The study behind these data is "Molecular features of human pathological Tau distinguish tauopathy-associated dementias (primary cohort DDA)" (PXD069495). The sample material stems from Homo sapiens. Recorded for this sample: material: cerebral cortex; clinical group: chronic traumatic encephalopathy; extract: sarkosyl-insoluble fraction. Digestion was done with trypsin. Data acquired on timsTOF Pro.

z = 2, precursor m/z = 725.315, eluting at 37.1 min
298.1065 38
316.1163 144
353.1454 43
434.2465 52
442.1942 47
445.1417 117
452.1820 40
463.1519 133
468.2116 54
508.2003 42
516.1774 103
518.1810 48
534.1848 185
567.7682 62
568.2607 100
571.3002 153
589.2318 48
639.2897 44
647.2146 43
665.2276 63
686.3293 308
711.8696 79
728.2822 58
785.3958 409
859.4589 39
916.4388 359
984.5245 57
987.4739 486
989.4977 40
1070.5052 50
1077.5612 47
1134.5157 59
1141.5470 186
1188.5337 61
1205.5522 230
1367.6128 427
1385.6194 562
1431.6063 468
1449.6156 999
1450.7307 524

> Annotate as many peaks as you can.
y3 +C[+71.0371]LK 434.2465; y4 +H 571.3002; y5 +D 686.3293; y6 +V 785.3958; y7 +M 916.4388; y8 +A 987.4739; y9 +M[+15.9949] 1134.5157; y9^2+ 567.7682; y10 +A 1205.5522; b3 +EDA 316.1163; b4 +M[+15.9949] 463.1519; b5 +A 534.1848; b6 +M 665.2276; y10-64 1141.5470; y10-17 1188.5337; b3-18 298.1065; b4-18 445.1417; b5-18 516.1774; b6-18 647.2146; prec 1449.6156

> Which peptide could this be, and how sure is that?
EDAM[+15.9949]AMVDHC[+71.0371]LK (0.99)

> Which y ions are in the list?
y3, y4, y5, y6, y7, y8, y9 and y10.

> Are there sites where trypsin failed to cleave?
The peptide contains none.

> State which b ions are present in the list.
b3, b4, b5 and b6.